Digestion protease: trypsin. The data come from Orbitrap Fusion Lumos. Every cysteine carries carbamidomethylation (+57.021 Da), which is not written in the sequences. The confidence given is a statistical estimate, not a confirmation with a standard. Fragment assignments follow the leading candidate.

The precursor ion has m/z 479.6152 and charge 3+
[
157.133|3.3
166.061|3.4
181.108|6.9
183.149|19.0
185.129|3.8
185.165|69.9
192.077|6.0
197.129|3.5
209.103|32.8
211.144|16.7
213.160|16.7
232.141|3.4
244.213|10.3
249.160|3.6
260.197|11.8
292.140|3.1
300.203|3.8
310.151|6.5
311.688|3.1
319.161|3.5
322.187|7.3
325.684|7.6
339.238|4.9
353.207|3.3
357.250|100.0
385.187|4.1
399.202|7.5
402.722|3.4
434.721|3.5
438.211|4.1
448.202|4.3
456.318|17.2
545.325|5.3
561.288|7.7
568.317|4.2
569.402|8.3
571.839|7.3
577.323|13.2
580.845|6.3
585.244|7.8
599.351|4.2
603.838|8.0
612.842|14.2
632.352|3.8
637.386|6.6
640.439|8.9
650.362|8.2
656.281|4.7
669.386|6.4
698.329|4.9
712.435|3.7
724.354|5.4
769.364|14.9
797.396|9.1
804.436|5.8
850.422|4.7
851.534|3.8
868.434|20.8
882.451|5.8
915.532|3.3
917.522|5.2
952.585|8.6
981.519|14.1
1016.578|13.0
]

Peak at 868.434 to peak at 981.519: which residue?
Subtraction gives 113.085, which matches the residue mass of leucine or isoleucine (L/I) (113.084).

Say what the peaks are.
157.133 (internal IA-CO), 181.108 (internal AH-CO), 183.149 (internal PL-CO), 185.129 (internal IA), 185.165 (a(2)), 197.129 (internal VP), 209.103 (internal AH), 211.144 (internal PL), 213.160 (b(2)), 260.197 (y(2)), 292.140 (internal AHT-H2O), 310.151 (internal AHT), 322.187 (internal IAH), 325.684 (b(6)^2+), 339.238 (y(3)-H2O), 357.250 (y(3)), 399.202 (b(7)^2+), 434.721 (b(8)^2+), 438.211 (internal AHTQ), 456.318 (y(4)), 545.325 (y(10)-CH4SO^2+), 568.317 (y(10)-H2O^2+), 569.402 (y(5)), 577.323 (y(10)^2+), 580.845 (y(11)-CH4SO^2+), 603.838 (y(11)-H2O^2+), 612.842 (y(11)^2+), 632.352 (b(6)-H2O), 637.386 (y(12)-CH4SO^2+), 640.439 (y(6)), 650.362 (b(6)), 669.386 (y(12)^2+), 797.396 (b(7)), 804.436 (b(8)-CH4SO), 850.422 (b(8)-H2O), 851.534 (y(8)-CH4SO), 868.434 (b(8)), 915.532 (y(8)), 917.522 (b(9)-CH4SO), 952.585 (y(9)-CH4SO), 981.519 (b(9)), 1016.578 (y(9))

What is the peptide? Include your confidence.
VIAHTQM[+15.9949]ALVPLK
Probability correct: 0.99
Runners-up: n/a